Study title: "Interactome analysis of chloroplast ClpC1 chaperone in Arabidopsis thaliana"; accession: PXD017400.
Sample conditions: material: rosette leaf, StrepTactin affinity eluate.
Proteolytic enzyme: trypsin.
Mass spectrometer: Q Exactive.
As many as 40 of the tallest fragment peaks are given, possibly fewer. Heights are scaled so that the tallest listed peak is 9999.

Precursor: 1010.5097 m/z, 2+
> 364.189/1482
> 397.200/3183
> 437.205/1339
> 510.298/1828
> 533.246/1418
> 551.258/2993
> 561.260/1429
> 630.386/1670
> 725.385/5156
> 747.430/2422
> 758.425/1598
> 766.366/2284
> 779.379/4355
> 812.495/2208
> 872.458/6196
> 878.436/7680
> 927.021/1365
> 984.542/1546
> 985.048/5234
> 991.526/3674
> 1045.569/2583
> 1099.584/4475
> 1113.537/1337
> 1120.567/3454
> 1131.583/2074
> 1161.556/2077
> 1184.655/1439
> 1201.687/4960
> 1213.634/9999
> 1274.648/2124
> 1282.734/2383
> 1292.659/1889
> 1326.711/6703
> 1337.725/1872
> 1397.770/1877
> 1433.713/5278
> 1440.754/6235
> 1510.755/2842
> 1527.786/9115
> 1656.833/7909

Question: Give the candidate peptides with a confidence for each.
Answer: SLYESNLNNLFSQLSYK 0.99

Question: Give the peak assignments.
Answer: b_3 at 364.189 | y_4 at 510.298 | y_6 at 725.385 | y_7 at 872.458 | y_9 at 1099.584 | y_10 at 1213.634 | y_11 at 1326.711 | y_12 at 1440.754 | y_13-NH3 at 1510.755 | y_13 at 1527.786 | y_14 at 1656.833

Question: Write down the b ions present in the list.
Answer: b3.

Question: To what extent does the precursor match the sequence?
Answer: Using the theoretical m/z of 1010.5047, one obtains an error of +4.9 ppm.

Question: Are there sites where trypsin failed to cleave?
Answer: None were missed.